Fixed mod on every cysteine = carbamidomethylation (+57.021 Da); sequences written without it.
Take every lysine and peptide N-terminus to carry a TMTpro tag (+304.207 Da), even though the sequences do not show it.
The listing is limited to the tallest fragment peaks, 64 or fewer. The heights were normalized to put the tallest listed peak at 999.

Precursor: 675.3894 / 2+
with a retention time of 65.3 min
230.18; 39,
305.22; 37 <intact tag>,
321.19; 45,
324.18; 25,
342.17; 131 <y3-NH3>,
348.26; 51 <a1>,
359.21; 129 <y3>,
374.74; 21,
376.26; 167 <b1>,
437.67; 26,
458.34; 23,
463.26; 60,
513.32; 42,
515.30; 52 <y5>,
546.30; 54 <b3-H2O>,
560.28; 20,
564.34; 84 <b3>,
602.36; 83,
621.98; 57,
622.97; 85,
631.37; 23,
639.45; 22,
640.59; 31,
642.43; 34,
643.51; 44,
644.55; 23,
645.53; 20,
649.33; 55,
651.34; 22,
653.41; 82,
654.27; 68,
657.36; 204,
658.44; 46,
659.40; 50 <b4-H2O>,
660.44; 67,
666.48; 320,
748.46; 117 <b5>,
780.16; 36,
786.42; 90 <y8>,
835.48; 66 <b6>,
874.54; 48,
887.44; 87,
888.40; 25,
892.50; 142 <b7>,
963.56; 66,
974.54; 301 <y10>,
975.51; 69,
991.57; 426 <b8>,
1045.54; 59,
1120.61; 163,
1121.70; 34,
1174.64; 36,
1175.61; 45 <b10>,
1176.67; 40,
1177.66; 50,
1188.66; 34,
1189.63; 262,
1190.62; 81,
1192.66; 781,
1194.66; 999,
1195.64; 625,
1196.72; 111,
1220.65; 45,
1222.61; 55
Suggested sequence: ASTLASGVPSR
Assignment confidence: near certain
Alternatives: none found
Mods: only the fixed ones

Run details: The specimen is from Homo sapiens. Sample details: strain: HEK293; material: streptavidin pulldown of cell lysate; extract: biotinylated proteins (BASU proximity labelling, streptavidin enrichment); mixed conditions: ZIKV sfRNA-BoxB or control RNA motif, Zika virus or mock infection. Proteins were digested with trypsin. Measured on Q Exactive HF (CID).